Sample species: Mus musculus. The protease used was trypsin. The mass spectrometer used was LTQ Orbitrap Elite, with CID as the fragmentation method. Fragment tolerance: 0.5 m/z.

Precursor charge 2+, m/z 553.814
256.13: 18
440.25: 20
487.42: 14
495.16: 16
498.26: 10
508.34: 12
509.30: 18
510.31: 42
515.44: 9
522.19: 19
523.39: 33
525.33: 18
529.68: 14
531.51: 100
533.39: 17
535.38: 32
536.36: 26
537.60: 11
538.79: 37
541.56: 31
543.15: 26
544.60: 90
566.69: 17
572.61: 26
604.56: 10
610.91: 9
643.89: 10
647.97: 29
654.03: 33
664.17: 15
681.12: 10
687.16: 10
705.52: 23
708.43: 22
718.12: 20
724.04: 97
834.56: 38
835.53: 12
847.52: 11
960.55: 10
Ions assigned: y4+ 487.42, y6+ 705.52, y7+ 834.56, y8++ 510.31, b7+ 847.52, b8+ 960.55, b2-NH3+ 256.13, prec-H2O++ 544.60, y7+ M+1 835.53
Proposed peptides:
  SK[+57.0215]EFAQVIK [85%]
Modified residues: carbamidomethylation on K2; Theoretical neutral mass: 1105.6132 Da; Matched intensity: 25%; Bond coverage: 6 of 8; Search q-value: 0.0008; Protein: Fumarate hydratase, mitochondrial (Fh, P97807); Species: Mus musculus; Observed mass: 1105.613 Da; Residues the ladder does not order: F4-A5, Q6-V7